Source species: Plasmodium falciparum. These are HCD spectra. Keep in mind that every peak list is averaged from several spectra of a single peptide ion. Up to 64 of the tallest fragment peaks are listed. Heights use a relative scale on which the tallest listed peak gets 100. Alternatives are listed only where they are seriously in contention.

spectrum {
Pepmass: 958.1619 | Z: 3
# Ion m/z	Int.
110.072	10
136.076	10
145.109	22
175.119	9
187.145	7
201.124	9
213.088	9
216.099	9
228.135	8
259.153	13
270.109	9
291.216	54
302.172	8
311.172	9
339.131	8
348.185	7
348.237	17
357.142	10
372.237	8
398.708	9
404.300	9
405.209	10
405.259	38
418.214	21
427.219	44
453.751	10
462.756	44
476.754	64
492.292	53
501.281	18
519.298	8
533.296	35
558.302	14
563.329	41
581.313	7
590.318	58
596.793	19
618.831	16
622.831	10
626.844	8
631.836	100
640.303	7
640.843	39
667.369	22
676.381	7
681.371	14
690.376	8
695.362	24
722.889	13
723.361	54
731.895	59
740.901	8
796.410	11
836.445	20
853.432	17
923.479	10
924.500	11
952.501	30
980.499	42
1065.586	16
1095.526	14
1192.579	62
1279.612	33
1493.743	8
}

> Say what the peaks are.
y1	291.216
y2	348.237
y3	405.259
y4	492.292
y5	563.329
y6	723.361
y7	836.445
y8	923.479
y9	980.499
y10	1095.526
y11	1192.579
y11^2+	596.793
y12	1279.612
y12^2+	640.303
y14	1493.743
b1	259.153
b2	372.237
b3	501.281
b4	558.302
b5	695.362
b5^2+	348.185
b6	796.410
b6^2+	398.708
b7	853.432
b7^2+	427.219
b8	952.501
b8^2+	476.754
b9	1065.586
b9^2+	533.296
b10^2+	590.318
b11^2+	640.843
b12^2+	690.376
b13^2+	740.901
b7-18^2+	418.214
b10-18^2+	581.313
b11-18^2+	631.836
b12-18^2+	681.371
b13-18^2+	731.895
a5	667.369
a8	924.500
internal TV	201.124
internal PD	213.088
internal NT	216.099
internal LN	228.135
internal PDG	270.109
internal TVT	302.172
internal SPDG	357.142
Imm-H	110.072
tag ion	145.109

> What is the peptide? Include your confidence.
- [+144.1021]-NLEGHTGVLNTVTISPDGSLC[+57.0215]ASGGK[+144.1021] | 0.99

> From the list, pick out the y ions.
y1, y2, y3, y4, y5, y6, y7, y8, y9, y10, y11, y12 and y14.

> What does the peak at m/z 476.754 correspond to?
m/z 476.754, ion b8^2+, the first 8 residues (NLEGHTGV), charge 2+.